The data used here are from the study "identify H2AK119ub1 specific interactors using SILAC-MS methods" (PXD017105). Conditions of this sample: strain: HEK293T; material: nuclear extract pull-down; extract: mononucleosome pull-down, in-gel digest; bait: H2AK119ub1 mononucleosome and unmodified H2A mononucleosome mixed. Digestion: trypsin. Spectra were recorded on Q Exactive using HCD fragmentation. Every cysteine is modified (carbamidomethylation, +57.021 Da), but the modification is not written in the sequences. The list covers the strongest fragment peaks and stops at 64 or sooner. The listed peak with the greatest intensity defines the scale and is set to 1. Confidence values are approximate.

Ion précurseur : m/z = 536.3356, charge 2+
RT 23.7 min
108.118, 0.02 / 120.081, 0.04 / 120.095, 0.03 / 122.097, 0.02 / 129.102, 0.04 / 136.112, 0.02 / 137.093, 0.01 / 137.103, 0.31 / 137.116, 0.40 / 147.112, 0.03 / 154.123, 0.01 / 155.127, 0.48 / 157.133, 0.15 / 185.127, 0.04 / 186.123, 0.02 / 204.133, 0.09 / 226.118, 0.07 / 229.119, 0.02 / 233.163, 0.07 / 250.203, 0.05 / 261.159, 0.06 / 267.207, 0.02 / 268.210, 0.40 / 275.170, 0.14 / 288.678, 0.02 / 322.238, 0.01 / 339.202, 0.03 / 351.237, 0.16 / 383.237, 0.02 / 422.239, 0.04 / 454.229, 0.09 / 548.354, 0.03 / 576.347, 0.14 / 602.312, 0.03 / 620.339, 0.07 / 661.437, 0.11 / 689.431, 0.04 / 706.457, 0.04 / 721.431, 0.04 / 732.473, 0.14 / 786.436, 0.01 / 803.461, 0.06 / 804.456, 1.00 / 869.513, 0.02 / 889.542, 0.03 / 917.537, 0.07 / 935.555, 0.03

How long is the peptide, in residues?
9 residues in total.

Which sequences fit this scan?
AIR[+10.0083]PQIDLK[+8.0142]
Estimated confidence: 99%

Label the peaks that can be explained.
- b7, 804.46
- y1, 155.13
- y2, 268.21
- y1-H2O, 137.12
- b3, 351.24
- a2, 157.13
- b5, 576.35
- a6, 661.44
- internal-PQID, 454.23
- internal-PQ, 226.12
- b8, 917.54
- b2, 185.13
- b6, 689.43
- y6, 721.43
- a5, 548.35
- a8, 889.54
- internal-PQI, 339.20
- internal-ID, 229.12
- b5 2+, 288.68
- y3, 383.24

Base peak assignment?
What appears at m/z 804.456 is b7, namely the first 7 residues (AIRPQID), charge 1+.

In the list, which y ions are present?
y1, y2, y3 and y6.

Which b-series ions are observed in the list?
b2, b3, b5, b6, b7 and b8.